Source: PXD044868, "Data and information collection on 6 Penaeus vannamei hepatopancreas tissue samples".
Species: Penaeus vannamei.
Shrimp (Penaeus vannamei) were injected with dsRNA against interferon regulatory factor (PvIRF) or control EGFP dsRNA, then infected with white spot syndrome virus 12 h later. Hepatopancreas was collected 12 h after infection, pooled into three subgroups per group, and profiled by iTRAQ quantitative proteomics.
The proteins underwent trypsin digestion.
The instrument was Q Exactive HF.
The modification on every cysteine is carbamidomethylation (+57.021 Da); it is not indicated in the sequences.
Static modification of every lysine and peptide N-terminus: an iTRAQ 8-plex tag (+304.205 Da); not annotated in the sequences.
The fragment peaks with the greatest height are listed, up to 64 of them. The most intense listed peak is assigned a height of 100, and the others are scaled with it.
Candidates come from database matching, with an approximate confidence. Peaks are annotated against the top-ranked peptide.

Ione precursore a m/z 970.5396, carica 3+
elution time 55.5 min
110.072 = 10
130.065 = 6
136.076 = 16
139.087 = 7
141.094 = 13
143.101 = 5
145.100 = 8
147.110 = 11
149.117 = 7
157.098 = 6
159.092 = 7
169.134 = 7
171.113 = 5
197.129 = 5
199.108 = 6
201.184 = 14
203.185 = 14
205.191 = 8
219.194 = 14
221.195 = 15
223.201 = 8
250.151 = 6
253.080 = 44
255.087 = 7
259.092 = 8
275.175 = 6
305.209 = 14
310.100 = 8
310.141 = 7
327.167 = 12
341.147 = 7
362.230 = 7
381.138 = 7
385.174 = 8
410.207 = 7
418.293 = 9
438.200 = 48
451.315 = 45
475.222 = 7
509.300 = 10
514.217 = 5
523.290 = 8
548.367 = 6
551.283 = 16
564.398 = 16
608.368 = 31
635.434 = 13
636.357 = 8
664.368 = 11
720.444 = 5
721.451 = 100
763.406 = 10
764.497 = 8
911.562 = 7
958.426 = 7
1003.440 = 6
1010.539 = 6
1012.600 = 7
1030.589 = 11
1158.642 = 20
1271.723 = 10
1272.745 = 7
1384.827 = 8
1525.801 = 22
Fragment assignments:
721.451 b4
438.200 internal-PPDQ
451.315 y1
608.368 b3
1525.801 y11
1158.642 b8
551.283 internal-PPDQI
564.398 y2
305.209 tag ion
635.434 y3
664.368 y9^2
1030.589 b7
509.300 b2
763.406 y11^2
1271.723 b9
385.174 internal-PTGE
1384.827 b10
259.092 internal-EE
764.497 y4
310.141 internal-PPD
362.230 b1
911.562 y5
1012.600 y6
341.147 internal-PDQ
199.108 internal-PT
171.113 internal-PT-28
Sequence: GFVLPPDQIIPTGEETFEALK
Confidence: 0.99
PTMs: only the fixed ones | Calculated monoisotopic mass: 2908.6047 Da | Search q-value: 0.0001 | Species: Penaeus vannamei | Neutral mass: 2908.597 Da | Termini: one end was not made by the enzyme | Residues whose order the peaks leave open: P5-D7, P11-T12, G13-E15